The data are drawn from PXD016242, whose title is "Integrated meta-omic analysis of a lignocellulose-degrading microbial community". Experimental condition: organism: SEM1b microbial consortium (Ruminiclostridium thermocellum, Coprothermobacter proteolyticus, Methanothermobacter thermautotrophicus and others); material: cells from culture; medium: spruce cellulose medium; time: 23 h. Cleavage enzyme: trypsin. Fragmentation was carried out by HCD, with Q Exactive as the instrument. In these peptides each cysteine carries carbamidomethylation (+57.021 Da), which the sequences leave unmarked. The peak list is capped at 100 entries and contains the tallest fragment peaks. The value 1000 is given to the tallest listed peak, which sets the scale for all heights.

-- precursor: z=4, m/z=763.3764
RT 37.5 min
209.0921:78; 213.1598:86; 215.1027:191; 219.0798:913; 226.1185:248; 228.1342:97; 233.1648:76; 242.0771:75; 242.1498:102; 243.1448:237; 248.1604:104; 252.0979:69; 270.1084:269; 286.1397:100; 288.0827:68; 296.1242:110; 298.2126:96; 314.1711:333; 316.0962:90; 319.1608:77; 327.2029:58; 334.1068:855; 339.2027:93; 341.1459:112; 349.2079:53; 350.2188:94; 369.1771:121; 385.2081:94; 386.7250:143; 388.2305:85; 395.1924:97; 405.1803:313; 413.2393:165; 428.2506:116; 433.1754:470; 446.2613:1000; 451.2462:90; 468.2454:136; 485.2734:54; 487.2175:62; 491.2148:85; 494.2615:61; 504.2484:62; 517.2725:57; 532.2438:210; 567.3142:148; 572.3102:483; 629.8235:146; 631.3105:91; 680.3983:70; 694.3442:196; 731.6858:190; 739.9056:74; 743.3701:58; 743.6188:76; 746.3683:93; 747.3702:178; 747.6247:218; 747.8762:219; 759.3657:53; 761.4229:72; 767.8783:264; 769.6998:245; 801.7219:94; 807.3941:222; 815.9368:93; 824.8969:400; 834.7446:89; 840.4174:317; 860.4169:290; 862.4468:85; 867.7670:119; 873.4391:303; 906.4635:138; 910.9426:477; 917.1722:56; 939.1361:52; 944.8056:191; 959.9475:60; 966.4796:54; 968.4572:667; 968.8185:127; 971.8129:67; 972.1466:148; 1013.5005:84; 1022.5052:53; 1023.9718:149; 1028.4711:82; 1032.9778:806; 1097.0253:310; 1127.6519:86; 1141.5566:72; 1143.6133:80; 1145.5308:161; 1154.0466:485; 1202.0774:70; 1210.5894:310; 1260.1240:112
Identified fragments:
internal-VI 213.1598
internal-DV 215.1027
b2 219.0798
internal-IN 228.1342
internal-NK 243.1448
b3-CH4SO 270.1084
internal-ADV 286.1397
internal-VVV 298.2126
internal-DVV 314.1711
b3-H2O 316.0962
internal-VIN 327.2029
b3 334.1068
b4-CH4SO 369.1771
internal-ADVV 385.2081
y6²⁺ 386.7250
y3 388.2305
a4 405.1803
internal-DVVV 413.2393
b4 433.1754
y7²⁺ 451.2462
b5-CH4SO 468.2454
internal-INKE 485.2734
internal-NKED 487.2175
a5 504.2484
y4 517.2725
b5 532.2438
b6-CH4SO 567.3142
y9²⁺ 572.3102
y10²⁺ 629.8235
b6 631.3105
b7-CH4SO 680.3983
y11²⁺ 694.3442
y18³⁺ 731.6858
precursor-CH4SO⁴⁺ 747.3702
precursor-CH4SO⁴⁺+i 747.6247
precursor-CH4SO⁴⁺+2i 747.8762
y12-NH3²⁺ 759.3657
y12²⁺ 767.8783
y19³⁺ 769.6998
y20³⁺ 807.3941
y13²⁺ 824.8969
y21³⁺ 840.4174
y14²⁺ 860.4169
y22³⁺ 873.4391
y23³⁺ 906.4635
y15²⁺ 910.9426
y24³⁺ 944.8056
y16-NH3²⁺ 959.9475
y16²⁺ 968.4572
y8-NH3 1013.5005
y17-H2O²⁺ 1023.9718
y17²⁺ 1032.9778
y18²⁺ 1097.0253
y9 1143.6133
y19-NH3²⁺ 1145.5308
y19²⁺ 1154.0466
y20-NH3²⁺ 1202.0774
y20²⁺ 1210.5894
y21²⁺ 1260.1240
Proposed peptides:
- M(ox)ADVVVINKEDTANFEDIEEVRENVR	99%
Modifications: oxidation on M1; Elemental formula: C128H208N36O48S; Mass error: +3.4 ppm; Intensity explained: 76%; Bond coverage: 20 of 25; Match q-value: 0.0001; Protein match: CobW/HypB/UreG nucleotide-binding domain-containing protein (COPRO5265_1089, B5Y9F3); Location: 261-286; Protein's organism: Coprothermobacter proteolyticus; Measured neutral mass: 3049.476 Da; Stretches of unproven order: M1-A2, I18-E19, V21-R22, N24-R26